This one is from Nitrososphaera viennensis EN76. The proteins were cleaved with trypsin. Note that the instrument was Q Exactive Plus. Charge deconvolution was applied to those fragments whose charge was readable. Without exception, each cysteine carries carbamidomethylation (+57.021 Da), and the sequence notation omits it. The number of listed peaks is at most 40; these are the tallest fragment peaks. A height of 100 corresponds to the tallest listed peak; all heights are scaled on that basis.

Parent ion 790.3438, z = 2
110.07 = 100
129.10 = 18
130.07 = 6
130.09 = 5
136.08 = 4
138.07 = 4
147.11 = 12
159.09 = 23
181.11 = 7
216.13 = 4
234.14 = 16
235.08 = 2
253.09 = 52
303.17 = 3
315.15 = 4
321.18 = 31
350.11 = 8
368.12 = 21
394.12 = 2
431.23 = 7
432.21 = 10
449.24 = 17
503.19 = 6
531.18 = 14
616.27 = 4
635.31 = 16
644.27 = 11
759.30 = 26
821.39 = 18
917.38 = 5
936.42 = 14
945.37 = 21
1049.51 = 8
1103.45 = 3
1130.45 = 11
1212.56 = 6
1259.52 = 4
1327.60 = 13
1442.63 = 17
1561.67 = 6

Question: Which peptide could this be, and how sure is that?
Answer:
#1 HDDYIDWWQSSK (prob. 0.99)

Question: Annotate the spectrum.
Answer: Imm-H 110.07, b2 253.09, y3 321.18, b6 759.30, Imm-W 159.09, b7 945.37, b3 368.12, y1-18 129.10, y6 821.39, y11 1442.63, y4 449.24, y5 635.31, y2 234.14, y7 936.42, b4 531.18, y10 1327.60, y1 147.11, b5 644.27, y4-17 432.21, y8 1049.51, b3-18 350.11, y4-18 431.23, y9 1212.56, a4 503.19, y1-17 130.09, a7 917.38, int WQ 315.15, Imm-Y 136.08, a5 616.27, y2-18 216.13, b9 1259.52, y3-18 303.17, int DDY 394.12, b2-18 235.08

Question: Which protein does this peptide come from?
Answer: TFIIB-type domain-containing protein (NVIE_012790, A0A060HFY1), residues 54 to 65.